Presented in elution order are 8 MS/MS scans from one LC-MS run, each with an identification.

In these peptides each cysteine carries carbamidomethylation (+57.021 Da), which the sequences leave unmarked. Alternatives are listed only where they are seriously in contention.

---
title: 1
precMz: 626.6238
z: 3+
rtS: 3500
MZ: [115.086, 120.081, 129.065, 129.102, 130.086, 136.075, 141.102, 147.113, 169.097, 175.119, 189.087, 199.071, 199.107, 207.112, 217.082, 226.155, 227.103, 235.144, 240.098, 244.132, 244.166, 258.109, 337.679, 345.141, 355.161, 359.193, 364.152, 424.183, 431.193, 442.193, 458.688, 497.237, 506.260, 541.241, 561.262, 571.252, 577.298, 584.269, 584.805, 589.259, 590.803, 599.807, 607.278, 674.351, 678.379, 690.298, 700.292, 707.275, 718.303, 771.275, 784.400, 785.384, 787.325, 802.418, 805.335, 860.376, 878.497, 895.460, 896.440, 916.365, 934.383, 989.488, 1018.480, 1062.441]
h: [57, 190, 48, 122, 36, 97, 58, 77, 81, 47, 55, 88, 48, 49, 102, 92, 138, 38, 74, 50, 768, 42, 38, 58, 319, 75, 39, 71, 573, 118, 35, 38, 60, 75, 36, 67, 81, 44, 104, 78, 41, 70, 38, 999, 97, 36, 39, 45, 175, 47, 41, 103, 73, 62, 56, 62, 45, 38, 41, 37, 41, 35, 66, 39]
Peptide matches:
#1 AAPEQSFESEQPAFDPK (confident)
Matched intensity: 76%
Organism: Pisum sativum
Labelled peaks: 147.113 y1; 244.166 y2; 359.193 y3; 506.260 y4; 577.298 y5; 674.351 y6; 337.679 y6^2+; 1018.480 y9; 497.237 b5; 584.269 b6; 860.376 b8; 129.102 y1-H2O; 130.086 y1-NH3; 226.155 y2-H2O; 784.400 y7-H2O; 785.384 y7-NH3; 115.086 a2; 141.102 int. AP-CO; 169.097 int. AP; 189.087 int. ES-CO; 199.071 int. ES-H2O; 199.107 int. PE-CO; 217.082 int. ES; 227.103 int. PE; 240.098 int. EQ-H2O; 258.109 int. EQ; 345.141 int. EQS; 355.161 int. PEQ; 364.152 int. SFE; 431.193 int. PAFD; 442.193 int. PEQS; 589.259 int. PEQSF; 718.303 int. PEQSFE; 120.081 immonium F

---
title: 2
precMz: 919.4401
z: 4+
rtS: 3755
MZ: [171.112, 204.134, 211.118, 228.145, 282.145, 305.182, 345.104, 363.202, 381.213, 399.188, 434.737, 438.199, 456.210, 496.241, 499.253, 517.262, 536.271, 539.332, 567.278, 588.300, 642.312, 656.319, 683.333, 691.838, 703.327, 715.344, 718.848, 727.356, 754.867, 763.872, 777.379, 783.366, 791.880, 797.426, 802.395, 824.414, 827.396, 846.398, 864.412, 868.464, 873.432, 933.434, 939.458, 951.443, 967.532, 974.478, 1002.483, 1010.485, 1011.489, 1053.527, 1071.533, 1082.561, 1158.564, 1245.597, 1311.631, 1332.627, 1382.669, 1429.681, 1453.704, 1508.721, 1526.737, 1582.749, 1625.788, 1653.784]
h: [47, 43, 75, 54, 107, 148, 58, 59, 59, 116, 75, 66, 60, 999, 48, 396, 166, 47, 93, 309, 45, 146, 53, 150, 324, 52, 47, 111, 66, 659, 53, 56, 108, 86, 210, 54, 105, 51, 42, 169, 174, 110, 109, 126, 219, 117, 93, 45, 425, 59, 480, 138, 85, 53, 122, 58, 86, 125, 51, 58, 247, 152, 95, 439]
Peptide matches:
#1 ARPTIGSNAVDNDAAEAPPSVDPPSSSPTAVDAPDTGK (confident)
Matched intensity: 90%
Organism: Pisum sativum
Labelled peaks: 204.134 y2; 305.182 y3; 517.262 y5; 588.300 y6; 703.327 y7; 802.395 y8; 873.432 y9; 974.478 y10; 1071.533 y11; 536.271 y11^2+; 1158.564 y12; 1245.597 y13; 1332.627 y14; 1429.681 y15; 715.344 y15^2+; 1526.737 y16; 763.872 y16^2+; 1011.489 y21^2+; 228.145 b2; 539.332 b5; 797.426 b8; 868.464 b9; 434.737 b9^2+; 967.532 b10; 1082.561 b11; 1311.631 b13; 656.319 b13^2+; 1382.669 b14; 691.838 b14^2+; 1453.704 b15; 727.356 b15^2+; 1582.749 b16; 791.880 b16^2+; 1653.784 b17; 827.396 b17^2+; 499.253 y5-H2O; 1053.527 y11-H2O; 1508.721 y16-H2O; 754.867 y16-H2O^2+; 1002.483 y21-H2O^2+; 211.118 b2-NH3; 718.848 b15-NH3^2+; 783.366 b16-NH3^2+; 1625.788 a17; 171.112 int. IG; 282.145 int. PPS; 345.104 int. DND; 381.213 int. PPSV; 399.188 int. PSVD; 456.210 int. PPSSS; 496.241 int. PPSVD

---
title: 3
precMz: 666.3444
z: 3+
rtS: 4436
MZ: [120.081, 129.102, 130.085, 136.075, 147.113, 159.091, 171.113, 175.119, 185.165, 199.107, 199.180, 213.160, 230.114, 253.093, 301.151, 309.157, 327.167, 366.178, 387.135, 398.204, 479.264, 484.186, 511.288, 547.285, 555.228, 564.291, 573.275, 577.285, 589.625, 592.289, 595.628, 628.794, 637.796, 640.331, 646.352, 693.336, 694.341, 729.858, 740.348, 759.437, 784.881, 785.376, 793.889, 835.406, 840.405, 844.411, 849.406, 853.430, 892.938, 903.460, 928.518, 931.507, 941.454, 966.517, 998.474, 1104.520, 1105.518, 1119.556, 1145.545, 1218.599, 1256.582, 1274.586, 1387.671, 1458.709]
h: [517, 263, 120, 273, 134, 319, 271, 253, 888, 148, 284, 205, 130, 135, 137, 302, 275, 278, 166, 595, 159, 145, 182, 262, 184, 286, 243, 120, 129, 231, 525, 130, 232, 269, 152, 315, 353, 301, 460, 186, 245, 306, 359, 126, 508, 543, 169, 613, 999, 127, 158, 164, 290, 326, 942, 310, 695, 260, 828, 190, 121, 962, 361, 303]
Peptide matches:
#1 IVPTQAIEFGTFECTKR (confident)
Matched intensity: 66%
Organism: Pisum sativum
Labelled peaks: 175.119 y1; 564.291 y4; 693.336 y5; 840.405 y6; 941.454 y7; 998.474 y8; 1145.545 y9; 573.275 y9^2+; 1274.586 y10; 637.796 y10^2+; 1387.671 y11; 694.341 y11^2+; 1458.709 y12; 729.858 y12^2+; 793.889 y13^2+; 844.411 y14^2+; 892.938 y15^2+; 595.628 y15^3+; 213.160 b2; 1256.582 y10-H2O; 628.794 y10-H2O^2+; 784.881 y13-H2O^2+; 785.376 y13-NH3^2+; 835.406 y14-H2O^2+; 185.165 a2; 171.113 int. PT-CO; 199.107 int. PT; 230.114 int. TQ; 301.151 int. TQA; 309.157 int. PTQ-H2O; 327.167 int. PTQ; 398.204 int. PTQA; 511.288 int. PTQAI; 640.331 int. PTQAIE; 120.081 immonium F

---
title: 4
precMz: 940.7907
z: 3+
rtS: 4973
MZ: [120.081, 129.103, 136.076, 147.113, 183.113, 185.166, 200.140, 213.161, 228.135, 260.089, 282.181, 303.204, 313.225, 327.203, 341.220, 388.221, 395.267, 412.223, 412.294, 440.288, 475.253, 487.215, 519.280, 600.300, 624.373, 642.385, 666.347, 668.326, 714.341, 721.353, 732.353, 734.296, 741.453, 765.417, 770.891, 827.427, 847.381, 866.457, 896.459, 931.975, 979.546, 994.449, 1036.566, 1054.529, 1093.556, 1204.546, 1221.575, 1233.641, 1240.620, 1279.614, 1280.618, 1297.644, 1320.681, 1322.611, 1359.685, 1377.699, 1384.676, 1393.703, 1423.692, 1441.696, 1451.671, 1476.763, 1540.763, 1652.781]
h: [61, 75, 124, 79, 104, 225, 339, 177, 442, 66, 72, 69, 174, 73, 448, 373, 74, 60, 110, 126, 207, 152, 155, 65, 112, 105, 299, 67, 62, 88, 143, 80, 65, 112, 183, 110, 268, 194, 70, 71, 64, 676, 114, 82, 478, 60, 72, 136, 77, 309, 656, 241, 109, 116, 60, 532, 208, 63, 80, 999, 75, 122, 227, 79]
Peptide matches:
#1 VLVSATAVGYYGTSETQVFDEQSPSGK (probable)
Matched intensity: 26%
Organism: Pisum sativum
Labelled peaks: 147.113 y1; 388.221 y4; 475.253 y5; 732.353 y7; 847.381 y8; 994.449 y9; 1221.575 y11; 1451.671 y13; 213.161 b2; 642.385 b7; 741.453 b8; 129.103 y1-H2O; 714.341 y7-H2O; 1204.546 y11-NH3; 624.373 b7-H2O; 185.166 a2; 120.081 immonium F; 136.076 immonium Y
Probably co-isolated: AGVLVGSGM[+15.9949]GGLTVFSEGVK (2+), giving 228.135 b3; 303.204 y3; 341.220 b4; 440.288 b5; 519.280 y5; 666.347 y6; 765.417 y7; 979.546 y9; 1036.566 y10; 1240.620 y12; 1297.644 y13; 1384.676 y14; 1441.696 y15; 1540.763 y16

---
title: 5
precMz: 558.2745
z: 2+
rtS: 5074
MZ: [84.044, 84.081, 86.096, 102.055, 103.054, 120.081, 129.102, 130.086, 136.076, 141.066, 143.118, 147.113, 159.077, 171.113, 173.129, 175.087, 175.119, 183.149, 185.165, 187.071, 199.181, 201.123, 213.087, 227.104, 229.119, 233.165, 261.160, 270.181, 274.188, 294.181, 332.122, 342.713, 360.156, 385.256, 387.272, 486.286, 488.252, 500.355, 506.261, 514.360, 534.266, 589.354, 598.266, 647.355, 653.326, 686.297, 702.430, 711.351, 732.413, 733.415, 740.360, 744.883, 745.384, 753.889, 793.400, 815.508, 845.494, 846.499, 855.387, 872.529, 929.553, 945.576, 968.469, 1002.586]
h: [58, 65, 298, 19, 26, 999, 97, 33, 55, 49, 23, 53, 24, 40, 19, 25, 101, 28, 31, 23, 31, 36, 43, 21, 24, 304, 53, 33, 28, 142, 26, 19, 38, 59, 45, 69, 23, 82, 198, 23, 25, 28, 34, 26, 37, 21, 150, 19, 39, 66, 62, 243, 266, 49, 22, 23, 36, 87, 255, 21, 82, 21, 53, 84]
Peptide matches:
#1 FLDSFPDFK (confident)
Matched intensity: 55%
Organism: Pisum sativum
Labelled peaks: 147.113 y1; 294.181 y2; 506.261 y4; 653.326 y5; 740.360 y6; 855.387 y7; 968.469 y8; 261.160 b2; 129.102 y1-H2O; 130.086 y1-NH3; 488.252 y4-H2O; 233.165 a2; 201.123 int. LD-CO; 213.087 int. PD; 229.119 int. LD; 360.156 int. FPD; 84.081 immonium K-NH3; 86.096 immonium L/I; 120.081 immonium F

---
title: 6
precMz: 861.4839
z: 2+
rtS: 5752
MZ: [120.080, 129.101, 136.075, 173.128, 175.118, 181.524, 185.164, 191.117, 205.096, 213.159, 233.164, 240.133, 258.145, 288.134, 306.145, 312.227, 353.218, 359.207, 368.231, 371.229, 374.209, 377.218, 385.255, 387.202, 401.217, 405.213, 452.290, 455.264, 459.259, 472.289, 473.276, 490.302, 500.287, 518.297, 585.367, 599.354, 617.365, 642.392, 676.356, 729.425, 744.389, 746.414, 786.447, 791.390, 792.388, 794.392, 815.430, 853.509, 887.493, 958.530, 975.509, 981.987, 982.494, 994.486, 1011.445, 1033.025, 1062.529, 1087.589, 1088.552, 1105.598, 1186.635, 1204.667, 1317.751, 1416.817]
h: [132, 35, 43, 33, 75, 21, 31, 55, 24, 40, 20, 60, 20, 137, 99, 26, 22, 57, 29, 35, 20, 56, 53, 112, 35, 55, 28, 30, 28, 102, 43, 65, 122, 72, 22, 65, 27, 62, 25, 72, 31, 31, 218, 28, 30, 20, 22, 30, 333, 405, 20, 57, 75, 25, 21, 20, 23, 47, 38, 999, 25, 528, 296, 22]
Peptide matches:
#1 FGTVLVFATGSGISPIR (confident)
Matched intensity: 82%
Organism: Pisum sativum
Labelled peaks: 175.118 y1; 385.255 y3; 472.289 y4; 585.367 y5; 642.392 y6; 729.425 y7; 786.447 y8; 887.493 y9; 958.530 y10; 1105.598 y11; 1204.667 y12; 1317.751 y13; 1416.817 y14; 205.096 b2; 306.145 b3; 405.213 b4; 518.297 b5; 617.365 b6; 368.231 y3-NH3; 455.264 y4-NH3; 1087.589 y11-H2O; 288.134 b3-H2O; 387.202 b4-H2O; 500.287 b5-H2O; 599.354 b6-H2O; 377.218 a4; 490.302 a5; 185.164 int. VL-CO; 213.159 int. VL; 240.133 int. GTV-H2O; 258.145 int. GTV; 312.227 int. VLV; 371.229 int. GTVL; 120.080 immonium F

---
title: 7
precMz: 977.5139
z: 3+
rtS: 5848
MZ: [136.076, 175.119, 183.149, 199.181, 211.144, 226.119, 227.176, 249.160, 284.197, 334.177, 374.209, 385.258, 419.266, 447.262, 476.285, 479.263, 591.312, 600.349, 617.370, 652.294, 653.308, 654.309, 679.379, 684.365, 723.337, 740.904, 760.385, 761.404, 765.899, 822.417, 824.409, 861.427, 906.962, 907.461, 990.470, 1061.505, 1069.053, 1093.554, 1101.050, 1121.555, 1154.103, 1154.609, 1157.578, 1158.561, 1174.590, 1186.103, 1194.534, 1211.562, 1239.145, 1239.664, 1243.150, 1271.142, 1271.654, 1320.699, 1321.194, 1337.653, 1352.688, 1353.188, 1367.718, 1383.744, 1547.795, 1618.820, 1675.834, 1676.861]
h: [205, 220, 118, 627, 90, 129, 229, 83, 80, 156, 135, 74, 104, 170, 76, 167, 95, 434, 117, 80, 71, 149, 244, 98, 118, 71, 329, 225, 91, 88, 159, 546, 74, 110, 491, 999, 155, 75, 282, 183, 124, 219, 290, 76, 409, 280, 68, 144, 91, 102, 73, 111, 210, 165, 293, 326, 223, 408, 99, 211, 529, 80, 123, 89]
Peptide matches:
#1 LIYGLGIGLAM[+15.9949]HGAPLYIAETCPSQIR (confident)
Matched intensity: 74%
Organism: Pisum sativum
Labelled peaks: 175.119 y1; 600.349 y5; 760.385 y6; 861.427 y7; 990.470 y8; 1061.505 y9; 1174.590 y10; 1337.653 y11; 1547.795 y13; 1618.820 y14; 1675.834 y15; 906.962 y16^2+; 1101.050 y20^2+; 1157.578 y21^2+; 1186.103 y22^2+; 1271.142 y24^2+; 1352.688 y25^2+; 227.176 b2; 447.262 b4; 617.370 b6; 1383.744 b14; 740.904 b15^2+; 1069.053 y20-CH4SO^2+; 1154.103 y22-CH4SO^2+; 199.181 a2; 419.266 a4; 183.149 int. PL-CO; 211.144 int. PL; 226.119 int. GAP; 284.197 int. LGI; 334.177 int. IYG; 374.209 int. PLY; 136.076 immonium Y; 907.461 y16^2+ iso1; 1154.609 y22-CH4SO^2+ iso1; 1271.654 y24^2+ iso1; 1353.188 y25^2+ iso1

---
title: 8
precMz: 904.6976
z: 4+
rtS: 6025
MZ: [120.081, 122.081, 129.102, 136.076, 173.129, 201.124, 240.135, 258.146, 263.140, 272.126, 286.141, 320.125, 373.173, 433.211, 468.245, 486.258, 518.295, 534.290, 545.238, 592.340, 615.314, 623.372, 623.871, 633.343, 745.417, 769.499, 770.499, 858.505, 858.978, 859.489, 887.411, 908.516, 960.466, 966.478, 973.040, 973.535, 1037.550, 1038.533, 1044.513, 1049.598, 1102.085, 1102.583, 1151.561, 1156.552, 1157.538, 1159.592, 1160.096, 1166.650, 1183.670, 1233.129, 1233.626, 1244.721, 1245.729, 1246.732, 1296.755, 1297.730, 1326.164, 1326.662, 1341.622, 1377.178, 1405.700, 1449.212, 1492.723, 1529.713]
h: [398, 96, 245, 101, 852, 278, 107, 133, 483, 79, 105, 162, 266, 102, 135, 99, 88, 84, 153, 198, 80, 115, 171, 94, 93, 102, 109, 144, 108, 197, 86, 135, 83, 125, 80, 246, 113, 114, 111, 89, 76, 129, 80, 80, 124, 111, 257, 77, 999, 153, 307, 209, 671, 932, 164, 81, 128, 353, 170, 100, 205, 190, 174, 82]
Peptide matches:
#1 TVGDIFSSGTGEFDEEEVYEKIPLDLNINKEK (confident)
Matched intensity: 60%
Labelled peaks: 518.295 y4; 745.417 y6; 858.505 y7; 973.535 y8; 1183.670 y10; 592.340 y10^2+; 1296.755 y11; 858.978 y14^2+; 908.516 y15^2+; 973.040 y16^2+; 1037.550 y17^2+; 1102.085 y18^2+; 1159.592 y19^2+; 1233.129 y20^2+; 1326.164 y22^2+; 201.124 b2; 258.146 b3; 373.173 b4; 486.258 b5; 129.102 y1-H2O; 1166.650 y10-NH3; 240.135 b3-H2O; 468.245 b5-H2O; 615.314 b6-H2O; 173.129 a2; 263.140 int. VY; 272.126 int. VGD; 286.141 int. GDI; 433.211 int. GDIF; 534.290 int. YEKI; 120.081 immonium F; 136.076 immonium Y; 1102.583 y18^2+ iso1; 1160.096 y19^2+ iso1; 1233.626 y20^2+ iso1; 1326.662 y22^2+ iso1

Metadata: Biological source: Lathyrus oleraceus. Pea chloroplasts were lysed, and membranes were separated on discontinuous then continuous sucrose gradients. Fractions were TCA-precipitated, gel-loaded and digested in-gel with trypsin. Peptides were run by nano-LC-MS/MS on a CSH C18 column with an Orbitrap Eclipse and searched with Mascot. Proteolysis: trypsin. The peptides were measured on Orbitrap Eclipse.